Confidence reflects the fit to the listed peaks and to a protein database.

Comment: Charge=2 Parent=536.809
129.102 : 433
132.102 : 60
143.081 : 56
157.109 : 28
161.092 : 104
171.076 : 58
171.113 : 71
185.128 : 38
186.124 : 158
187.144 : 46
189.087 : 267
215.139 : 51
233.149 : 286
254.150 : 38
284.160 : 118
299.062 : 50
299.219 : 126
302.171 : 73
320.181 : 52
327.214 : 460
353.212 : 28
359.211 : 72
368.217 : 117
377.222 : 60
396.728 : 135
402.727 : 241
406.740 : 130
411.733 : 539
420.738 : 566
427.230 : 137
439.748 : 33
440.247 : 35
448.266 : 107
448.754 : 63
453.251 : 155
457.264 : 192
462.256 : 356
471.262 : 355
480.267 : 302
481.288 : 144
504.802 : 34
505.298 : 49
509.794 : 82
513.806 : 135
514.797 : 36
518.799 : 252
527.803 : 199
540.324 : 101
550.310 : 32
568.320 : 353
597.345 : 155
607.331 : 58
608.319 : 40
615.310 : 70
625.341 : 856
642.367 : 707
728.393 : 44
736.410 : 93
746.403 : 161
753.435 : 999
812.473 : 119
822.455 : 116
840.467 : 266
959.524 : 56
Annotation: 132.102: y1+; 161.092: int. ST-CO; 171.076: int. ST-H2O; 171.113: int. GL; 186.124: int. GK; 189.087: int. ST; 215.139: y2-H2O+; 233.149: y2+; 299.219: a3+; 302.171: y3-H2O+; 320.181: y3+; 327.214: b3+; 368.217: b8-H2O++; 377.222: b8++; 411.733: b9-H2O++; 420.738: b9++; 427.230: int. PGSGK; 462.256: b10-H2O++; 471.262: b10++; 481.288: b5+; 505.298: y5+; 527.803: p-H2O++; 540.324: a6+; 550.310: b6-H2O+; 568.320: b6+; 597.345: a7+; 607.331: b7-H2O+; 608.319: b7-NH3+; 625.341: b7+; 728.393: y8-H2O+; 736.410: b8-NH3+; 746.403: y8+; 753.435: b8+; 812.473: a9+; 822.455: b9-H2O+; 840.467: b9+
ID: RGLPGSGKSTL, probability 99%
PTMs: none
Formula: C45H81N15O15
Calculated monoisotopic mass: 1071.6037 Da
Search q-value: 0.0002
Protein match: 2',3'-cyclic-nucleotide 3'-phosphodiesterase (CNP, P09543)
Organism: Homo sapiens
Measured neutral mass: 1071.603 Da
Residues whose order the peaks leave open: R1-L3, P4-G5

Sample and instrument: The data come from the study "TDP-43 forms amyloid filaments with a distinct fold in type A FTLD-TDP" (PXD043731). Taxonomy: Homo sapiens. The protease here was chymotrypsin. Instrument and fragmentation method: Orbitrap Eclipse, HCD.